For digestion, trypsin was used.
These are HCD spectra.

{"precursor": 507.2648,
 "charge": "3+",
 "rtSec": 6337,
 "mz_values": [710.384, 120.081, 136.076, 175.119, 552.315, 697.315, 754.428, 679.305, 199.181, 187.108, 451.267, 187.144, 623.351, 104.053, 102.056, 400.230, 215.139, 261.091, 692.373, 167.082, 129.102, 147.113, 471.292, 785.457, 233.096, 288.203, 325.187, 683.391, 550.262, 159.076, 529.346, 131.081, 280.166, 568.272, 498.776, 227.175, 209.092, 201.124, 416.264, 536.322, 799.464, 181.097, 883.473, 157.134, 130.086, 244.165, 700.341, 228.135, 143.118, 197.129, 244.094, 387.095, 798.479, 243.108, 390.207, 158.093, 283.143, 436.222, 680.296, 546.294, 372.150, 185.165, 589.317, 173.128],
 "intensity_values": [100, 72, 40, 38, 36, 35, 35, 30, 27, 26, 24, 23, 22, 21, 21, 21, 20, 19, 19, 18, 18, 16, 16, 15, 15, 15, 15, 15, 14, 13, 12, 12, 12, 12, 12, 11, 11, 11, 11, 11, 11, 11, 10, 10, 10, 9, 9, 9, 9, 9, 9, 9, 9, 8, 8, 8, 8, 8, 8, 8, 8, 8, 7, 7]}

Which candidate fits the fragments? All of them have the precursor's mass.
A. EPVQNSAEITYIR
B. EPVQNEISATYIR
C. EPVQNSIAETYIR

B, which is EPVQNEISATYIR. Tally of matched b and y ions: 5 for A, 8 for B and 5 for C.

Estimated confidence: 0.99
Peak assignments: y6 (710.384); immonium Y (136.076); y1 (175.119); y4 (552.315); b6 (697.315); b6-H2O (679.305); y3 (451.267); y5 (623.351); a1 (102.056); y6-H2O (692.373); y2 (288.203); internal-PVQ (325.187); b5-H2O (550.262); b5 (568.272); b2-H2O (209.092); y1-NH3 (158.093); b4-H2O (436.222); b6-NH3 (680.296); internal-QNE (372.150)